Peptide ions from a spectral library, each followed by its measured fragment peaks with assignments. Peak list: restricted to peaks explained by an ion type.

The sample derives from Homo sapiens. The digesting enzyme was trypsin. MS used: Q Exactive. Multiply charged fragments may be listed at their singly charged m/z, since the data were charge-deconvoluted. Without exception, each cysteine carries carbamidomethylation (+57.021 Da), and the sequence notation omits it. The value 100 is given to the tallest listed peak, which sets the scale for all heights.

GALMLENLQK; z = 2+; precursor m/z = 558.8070
101.07|5 [a(2)]
147.11|13 [y(1)]
224.14|5 [b(3)-H2O]
242.15|51 [b(3)]
258.14|5 [y(2)-NH3]
502.30|19 [y(4)]
631.34|24 [y(5)]
744.42|100 [y(6)]
875.46|71 [y(7)]
Match confidence: near certain